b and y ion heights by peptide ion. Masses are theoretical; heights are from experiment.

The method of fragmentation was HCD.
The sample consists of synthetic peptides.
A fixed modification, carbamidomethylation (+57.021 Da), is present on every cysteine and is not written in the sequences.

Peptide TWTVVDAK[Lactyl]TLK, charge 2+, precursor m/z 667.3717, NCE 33
1046.61 ... 100 y(9);
846.49 ... 68 y(7);
288.13 ... 58 b(2);
747.42 ... 40 y(6);
945.56 ... 38 y(8);
632.40 ... 26 y(5);
361.24 ... 15 y(3);
389.18 ... 14 b(3);
561.36 ... 13 y(4);
147.11 ... 11 y(1);
260.20 ... 5 y(2);
487.25 ... 1 b(8)++;
423.75 ... 1 y(7)++;
374.22 ... 1 y(6)++

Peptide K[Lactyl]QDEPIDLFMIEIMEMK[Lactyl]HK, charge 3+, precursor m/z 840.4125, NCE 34
875.41 ... 100 y(6);
898.42 ... 96 b(7);
1117.54 ... 95 y(8);
1230.62 ... 72 y(9);
1011.50 ... 72 b(8);
988.50 ... 56 y(7);
284.17 ... 55 y(2);
1118.53 ... 52 b(17)++;
329.18 ... 50 b(2);
147.11 ... 48 y(1);
744.37 ... 47 y(5);
573.25 ... 47 b(4);
484.29 ... 45 y(3);
444.21 ... 43 b(3);
1361.66 ... 36 y(10);
615.33 ... 32 y(4);
1158.57 ... 24 b(9);
506.25 ... 22 b(8)++;
1508.73 ... 19 y(11);
392.20 ... 17 b(6)++;
438.21 ... 14 y(6)++

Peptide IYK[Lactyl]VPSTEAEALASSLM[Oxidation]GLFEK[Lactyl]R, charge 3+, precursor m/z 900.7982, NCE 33
477.27 ... 100 b(3);
821.45 ... 58 y(6);
651.35 ... 42 y(4);
576.34 ... 38 b(4);
1255.64 ... 33 y(10);
968.49 ... 32 y(7);
375.24 ... 29 y(2);
1326.67 ... 28 y(11);
504.28 ... 23 y(3);
175.12 ... 21 y(1);
1168.60 ... 19 y(9);
1081.57 ... 16 y(8);
1261.63 ... 14 b(11);
631.32 ... 12 b(11)++;
595.80 ... 11 b(10)++;
990.51 ... 11 b(8);
531.28 ... 10 b(9)++;
764.43 ... 9 y(5);
277.15 ... 9 b(2);
1439.76 ... 8 y(12);
495.76 ... 7 b(8)++;
1061.55 ... 7 b(9);
1190.59 ... 6 b(10);
1510.79 ... 6 y(13);
687.86 ... 4 b(12)++;
861.47 ... 3 b(7);
1639.84 ... 3 y(14);
1063.03 ... 2 y(19)++;
484.75 ... 2 y(7)++;
541.29 ... 2 y(8)++;
673.39 ... 2 b(5);
1374.72 ... 1 b(12);
1445.75 ... 1 b(13);
1710.87 ... 1 y(15);
1163.58 ... 1 b(21)++;
723.38 ... 1 b(13)++;
760.42 ... 1 b(6);
326.18 ... 1 y(4)++;
411.23 ... 1 y(6)++

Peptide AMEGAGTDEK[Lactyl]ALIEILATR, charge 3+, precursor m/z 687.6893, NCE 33
702.41 ... 100 y(6);
815.50 ... 70 y(7);
573.37 ... 48 y(5);
460.29 ... 41 y(4);
928.58 ... 40 y(8);
347.20 ... 36 y(3);
999.62 ... 31 y(9);
1133.48 ... 19 b(11);
203.08 ... 16 b(2);
175.12 ... 13 y(1);
276.17 ... 12 y(2);
1062.44 ... 10 b(10);
862.32 ... 8 b(9);
1246.56 ... 8 b(12);
1199.74 ... 6 y(10);
460.19 ... 6 b(5);
531.72 ... 6 b(10)++;
332.13 ... 4 b(3);
733.28 ... 4 b(8);
567.24 ... 3 b(11)++;
389.15 ... 3 b(4);
618.26 ... 3 b(7);
1443.81 ... 2 y(12);
1328.78 ... 2 y(11);
1488.69 ... 2 b(14);
517.21 ... 1 b(6);
1359.65 ... 1 b(13);
230.65 ... 1 y(4)++;
408.25 ... 1 y(7)++;
623.78 ... 1 b(12)++;
287.19 ... 1 y(5)++